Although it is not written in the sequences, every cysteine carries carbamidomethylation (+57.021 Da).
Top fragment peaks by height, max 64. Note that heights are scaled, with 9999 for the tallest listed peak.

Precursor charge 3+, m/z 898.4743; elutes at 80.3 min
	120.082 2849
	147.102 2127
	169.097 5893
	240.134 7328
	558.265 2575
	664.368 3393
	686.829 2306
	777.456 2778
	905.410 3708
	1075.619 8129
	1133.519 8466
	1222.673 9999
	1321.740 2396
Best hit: VTGHYPSYVEPAAVFGLQLFGEALK
Confidence: high, 90%
Also possible: nothing close
Mods: none
Formula: C128H189N29O35
Calculated mass: 2692.3901 Da
Precursor mass error: +4.1 ppm
Backbone bonds with an ion: 8 of 24
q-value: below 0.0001
Protein's organism: Brucella abortus
Precursor neutral mass: 2692.401 Da
Residues the ladder does not order: V1-Y5, P6-Y8, V9-E10, P11-A13, G16-Q18, F20-K25
Annotated peaks: imm(F) = 120.082, int(PA) = 169.097, b3-H2O = 240.134, b5 = 558.265, y6 = 664.368, b13²⁺ = 686.829, y7 = 777.456, b8 = 905.410, y10 = 1075.619, b10 = 1133.519, y11 = 1222.673, y12 = 1321.740

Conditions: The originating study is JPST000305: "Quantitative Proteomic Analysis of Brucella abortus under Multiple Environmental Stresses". Biological source: Brucella abortus. Conditions of this sample: strain: 104-M; material: cells. The protein sample was treated with trypsin for digestion. Spectrometer: Q Exactive.